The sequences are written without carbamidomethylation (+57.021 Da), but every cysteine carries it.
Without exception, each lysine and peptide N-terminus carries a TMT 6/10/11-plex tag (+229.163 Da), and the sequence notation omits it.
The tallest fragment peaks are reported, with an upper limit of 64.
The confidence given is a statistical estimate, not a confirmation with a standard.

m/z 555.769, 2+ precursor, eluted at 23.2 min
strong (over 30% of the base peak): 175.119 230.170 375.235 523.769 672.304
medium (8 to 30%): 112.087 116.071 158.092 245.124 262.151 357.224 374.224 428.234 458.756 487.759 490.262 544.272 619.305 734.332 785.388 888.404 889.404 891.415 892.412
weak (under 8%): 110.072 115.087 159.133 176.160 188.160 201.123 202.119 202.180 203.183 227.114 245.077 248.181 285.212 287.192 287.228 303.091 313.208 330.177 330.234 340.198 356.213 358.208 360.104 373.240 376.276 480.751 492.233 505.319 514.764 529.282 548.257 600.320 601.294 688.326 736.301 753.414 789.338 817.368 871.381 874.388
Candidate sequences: {"M(ox)DEDISR": "high"}
Chemical formula: C41[13C]4H76N11[15N]O18S; Cleavages seen: 6 of 6; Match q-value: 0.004; Source protein: 40S ribosomal protein S10, putative (PF3D7_0719700, Q8IBQ5); Protein positions: 113-119; Stretches of unproven order: none
Peak identities: {"y1": 175.119, "y2": 262.151, "y3": 375.235, "y4": 490.262, "y5": 619.305, "y6": 734.332, "b2": 492.233, "b4": 736.301, "y1-NH3": 158.092, "y2-NH3": 245.124, "y3-H2O": 357.224, "y3-NH3": 358.208, "y5-H2O": 601.294, "b2-CH4SO": 428.234, "b4-CH4SO": 672.304, "b5-CH4SO": 785.388, "prec-CH4SO(2+)": 523.769, "int. DED": 360.104, "immonium R-NH3": 112.087, "tag ion": 230.170}

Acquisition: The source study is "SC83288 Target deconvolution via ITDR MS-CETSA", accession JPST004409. Sample species: Plasmodium falciparum. Sample details: run type: fraction series; material: live cells; treatment: SC83288 dose series and vehicle (DMSO); thermal challenge temperature: 37 °C; TMT channels: 10-point SC83288 concentration range and DMSO; fraction: 8. Proteins were digested with trypsin. Fragmentation: HCD; instrument: Q Exactive.